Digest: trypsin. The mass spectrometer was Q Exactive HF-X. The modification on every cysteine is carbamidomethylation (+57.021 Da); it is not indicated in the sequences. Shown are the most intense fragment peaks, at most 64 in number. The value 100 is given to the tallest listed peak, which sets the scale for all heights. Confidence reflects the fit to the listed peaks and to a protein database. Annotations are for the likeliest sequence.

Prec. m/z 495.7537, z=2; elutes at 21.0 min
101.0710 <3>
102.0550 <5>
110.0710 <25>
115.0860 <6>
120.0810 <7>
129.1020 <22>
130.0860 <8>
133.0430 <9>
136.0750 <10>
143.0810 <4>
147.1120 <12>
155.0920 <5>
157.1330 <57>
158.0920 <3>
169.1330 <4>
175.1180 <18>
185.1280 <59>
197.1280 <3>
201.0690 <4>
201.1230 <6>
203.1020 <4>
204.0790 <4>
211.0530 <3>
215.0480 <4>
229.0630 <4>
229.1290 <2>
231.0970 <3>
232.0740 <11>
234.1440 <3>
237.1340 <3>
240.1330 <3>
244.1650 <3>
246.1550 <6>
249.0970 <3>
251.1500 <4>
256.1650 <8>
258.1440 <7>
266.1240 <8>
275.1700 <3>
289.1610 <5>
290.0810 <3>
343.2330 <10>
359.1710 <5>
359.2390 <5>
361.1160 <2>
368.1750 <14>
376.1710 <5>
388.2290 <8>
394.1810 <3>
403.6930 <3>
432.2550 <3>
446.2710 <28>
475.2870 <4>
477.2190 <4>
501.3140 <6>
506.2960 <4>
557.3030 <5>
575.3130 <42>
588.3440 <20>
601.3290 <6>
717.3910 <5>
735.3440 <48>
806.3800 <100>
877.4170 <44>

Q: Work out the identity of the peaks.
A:
102.06  immonium E
115.09  AA-CO internal
133.04  immonium C(cam)
143.08  AA internal
157.13  a2
158.09  y1-NH3
175.12  y1
185.13  b2
201.12  SL internal
204.08  AC-CO internal
229.13  y2-NH3
232.07  AC internal
246.16  y2
256.17  b3
290.08  CE internal
359.17  y6-H2O++
359.24  y3
361.12  ACE internal
368.18  y6++
403.69  y7++
446.27  y4
557.30  y5-H2O
575.31  y5
735.34  y6
806.38  y7
877.42  y8

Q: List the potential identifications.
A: LAACESLAR
Probability correct: 0.99
Lower-ranked matches: -

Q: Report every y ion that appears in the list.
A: y1, y2, y3, y4, y5, y6, y7 and y8.

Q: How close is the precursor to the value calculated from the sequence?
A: m/z (calc) = 495.7555; error = -3.6 ppm.

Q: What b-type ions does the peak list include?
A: b2 and b3.

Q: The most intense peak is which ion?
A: Ion y7 is the peak at m/z 806.3800: the last 7 residues (ACESLAR), charge 1+.